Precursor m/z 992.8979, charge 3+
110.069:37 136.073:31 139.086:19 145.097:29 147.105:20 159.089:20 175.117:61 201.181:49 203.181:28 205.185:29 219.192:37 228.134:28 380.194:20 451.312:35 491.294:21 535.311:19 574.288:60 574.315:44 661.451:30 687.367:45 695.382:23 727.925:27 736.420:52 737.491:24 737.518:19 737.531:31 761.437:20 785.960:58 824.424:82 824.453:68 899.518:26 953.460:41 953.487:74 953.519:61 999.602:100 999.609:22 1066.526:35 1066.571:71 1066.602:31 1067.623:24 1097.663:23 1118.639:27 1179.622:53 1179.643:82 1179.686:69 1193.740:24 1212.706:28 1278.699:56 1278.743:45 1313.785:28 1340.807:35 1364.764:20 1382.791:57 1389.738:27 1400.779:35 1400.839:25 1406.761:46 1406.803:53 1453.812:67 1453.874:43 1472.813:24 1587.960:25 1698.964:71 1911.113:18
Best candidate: [+304.2054]-K[+304.2054]FDVNTSAVQVLIEHIGNLDR
Confidence in the match: confident, 99%
Also possible: none found
Chemical formula: C118[13C]14H218N36[15N]2O39
Backbone bonds with an ion: 15 of 20
Source protein: Clathrin heavy chain (CLTC, A0ABI7Z5T9)
Protein positions: 1074-1094
Protein's organism: Felis catus
Order not fixed by the main ion series: F2-D3, V4-N5, G17-D20
Peaks accounted for:
110.069 37 Imm-H
136.073 31 unassigned
139.086 19 unassigned
145.097 29 unassigned
147.105 20 unassigned
159.089 20 unassigned
175.117 61 y1
201.181 49 unassigned
203.181 28 unassigned
205.185 29 unassigned
219.192 37 unassigned
228.134 28 int(VQ)
380.194 20 int(IEH)
451.312 35 unassigned
491.294 21 b3-H2O 2+
535.311 19 unassigned
574.288 60 y5
574.315 44 unassigned
661.451 30 unassigned
687.367 45 y6
695.382 23 y12-NH3 2+
727.925 27 unassigned
736.420 52 b8 2+
737.491 24 unassigned
737.518 19 b1
737.531 31 unassigned
761.437 20 unassigned
785.960 58 b9 2+
824.424 82 y7
824.453 68 unassigned
899.518 26 b11 2+
953.460 41 unassigned
953.487 74 y8
953.519 61 unassigned
999.602 100 unassigned
999.609 22 b3
1066.526 35 unassigned
1066.571 71 y9
1066.602 31 unassigned
1067.623 24 unassigned
1097.663 23 unassigned
1118.639 27 unassigned
1179.622 53 unassigned
1179.643 82 y10
1179.686 69 unassigned
1193.740 24 unassigned
1212.706 28 b5
1278.699 56 y11
1278.743 45 b18-H2O 2+
1313.785 28 b6
1340.807 35 unassigned
1364.764 20 unassigned
1382.791 57 b7-H2O
1389.738 27 y12-NH3
1400.779 35 b7
1400.839 25 unassigned
1406.761 46 y12
1406.803 53 unassigned
1453.812 67 b8-H2O
1453.874 43 unassigned
1472.813 24 unassigned
1587.960 25 unassigned
1698.964 71 b10
1911.113 18 b12

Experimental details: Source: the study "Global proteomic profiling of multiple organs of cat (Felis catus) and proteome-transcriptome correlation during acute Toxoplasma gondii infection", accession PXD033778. Sample source (organism): Felis catus. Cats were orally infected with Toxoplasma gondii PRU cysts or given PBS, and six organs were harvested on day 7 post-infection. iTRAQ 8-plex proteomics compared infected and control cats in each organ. Experimental condition: time: 7 days post-infection. Peptides were generated by digestion with trypsin. Note that the instrument was TripleTOF 5600.